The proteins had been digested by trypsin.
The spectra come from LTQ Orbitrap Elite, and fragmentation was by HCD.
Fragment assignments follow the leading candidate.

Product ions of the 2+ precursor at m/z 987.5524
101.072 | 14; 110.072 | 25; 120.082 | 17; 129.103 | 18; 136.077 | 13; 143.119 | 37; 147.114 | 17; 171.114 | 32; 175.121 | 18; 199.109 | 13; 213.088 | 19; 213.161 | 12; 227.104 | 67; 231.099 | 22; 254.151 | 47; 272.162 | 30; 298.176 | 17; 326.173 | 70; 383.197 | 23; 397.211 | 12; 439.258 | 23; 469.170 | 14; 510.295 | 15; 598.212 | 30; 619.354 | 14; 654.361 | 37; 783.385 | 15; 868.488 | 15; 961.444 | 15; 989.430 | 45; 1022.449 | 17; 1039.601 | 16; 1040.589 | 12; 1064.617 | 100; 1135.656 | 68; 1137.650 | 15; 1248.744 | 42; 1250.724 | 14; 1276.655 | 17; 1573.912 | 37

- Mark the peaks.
  147.11 -> y1 | 654.36 -> y6 | 868.49 -> y8 | 1064.62 -> y10 | 1135.66 -> y11 | 1248.74 -> y12 | 1573.91 -> y15 | 171.11 -> b2 | 272.16 -> b3 | 129.10 -> y1-18 | 254.15 -> b3-18 | 383.20 -> b4-18 | 143.12 -> a2 | 199.11 -> EP-28 internal | 213.09 -> TE-18 internal | 213.16 -> VI internal | 227.10 -> EP internal | 231.10 -> TE internal | 298.18 -> PVT internal | 326.17 -> PEV internal | 439.26 -> PEVI internal | 510.30 -> PEVIA internal | 110.07 -> Imm-H

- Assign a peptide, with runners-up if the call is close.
  GITEPEVIAPVTIHAGIEK
Probability: 0.99
Also possible: n/a

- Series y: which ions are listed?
  y1, y6, y8, y10, y11, y12 and y15.